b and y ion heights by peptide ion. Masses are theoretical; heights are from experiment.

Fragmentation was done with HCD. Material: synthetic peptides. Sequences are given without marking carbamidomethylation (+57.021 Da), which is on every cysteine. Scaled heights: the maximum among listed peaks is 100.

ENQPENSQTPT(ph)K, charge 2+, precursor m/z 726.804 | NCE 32
<pre>
147.113 : 4 y(1)
244.093 : 22 b(2)
372.151 : 23 b(3)
425.180 : 23 y(3)
526.227 : 14 y(4)
541.232 : 15 y(9)++
741.318 : 14 y(6)
855.361 : 15 y(7)
1081.456 : 100 y(9)
</pre>

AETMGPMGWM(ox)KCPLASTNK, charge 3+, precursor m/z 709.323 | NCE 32
<pre>
147.113 : 34 y(1)
201.087 : 90 b(2)
261.156 : 13 y(2)
302.135 : 55 b(3)
362.203 : 12 y(3)
365.708 : 12 y(7)++
449.235 : 46 y(4)
520.273 : 36 y(5)
704.839 : 30 y(12)++
730.409 : 63 y(7)
818.886 : 54 y(14)++
847.397 : 100 y(15)++
890.440 : 16 y(8)
912.917 : 16 y(16)++
963.441 : 34 y(17)++
1018.535 : 26 y(9)
</pre>

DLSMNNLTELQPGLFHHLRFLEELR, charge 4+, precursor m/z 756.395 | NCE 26
<pre>
175.119 : 2 y(1)
229.118 : 13 b(2)
288.203 : 8 y(2)
316.150 : 13 b(3)
417.246 : 2 y(3)
588.662 : 20 y(14)+++
606.846 : 1 y(9)++
669.043 : 2 y(16)+++
675.375 : 2 y(10)++
745.739 : 14 y(18)+++
748.910 : 3 y(11)++
783.434 : 3 y(19)+++
788.361 : 3 b(7)
805.452 : 2 y(12)++
806.441 : 2 y(6)
821.448 : 3 y(20)+++
833.962 : 5 y(13)++
859.463 : 9 y(21)+++
882.489 : 100 y(14)++
889.408 : 1 b(8)
903.143 : 3 y(22)+++
912.458 : 3 b(23)+++
932.153 : 10 y(23)+++
946.518 : 16 y(15)++
1003.060 : 11 y(16)++
1018.451 : 2 b(9)
1067.581 : 7 y(17)++
1118.105 : 22 y(18)++
1131.535 : 2 b(10)
1174.647 : 5 y(19)++
</pre>

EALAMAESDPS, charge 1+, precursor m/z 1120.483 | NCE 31
<pre>
201.087 : 80 b(2)
203.103 : 95 y(2)
314.171 : 91 b(3)
318.130 : 20 y(3)
385.208 : 100 b(4)
516.249 : 67 b(5)
587.286 : 52 b(6)
605.241 : 24 y(6)
716.328 : 21 b(7)
918.387 : 11 b(9)
</pre>

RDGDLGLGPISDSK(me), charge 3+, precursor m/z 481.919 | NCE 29
<pre>
161.128 : 1 y(1)
248.160 : 37 y(2)
279.138 : 2 b(5)++
307.648 : 4 b(6)++
330.682 : 29 y(6)++
359.193 : 9 y(7)++
363.187 : 5 y(3)
364.190 : 3 b(7)++
444.184 : 18 b(4)
450.219 : 31 y(4)
557.268 : 6 b(5)
563.304 : 23 y(5)
614.289 : 100 b(6)
660.356 : 42 y(6)
717.378 : 47 y(7)
727.373 : 24 b(7)
784.395 : 30 b(8)
830.462 : 3 y(8)
887.483 : 2 y(9)
</pre>

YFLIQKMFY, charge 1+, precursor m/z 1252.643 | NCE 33
<pre>
311.139 : 100 b(2)
329.150 : 6 y(2)
424.223 : 82 b(3)
537.307 : 16 b(4)
588.285 : 28 y(4)
665.366 : 9 b(5)
716.344 : 9 y(5)
793.461 : 4 b(6)
829.428 : 2 y(6)
924.501 : 38 b(7)
1071.570 : 12 b(8)
</pre>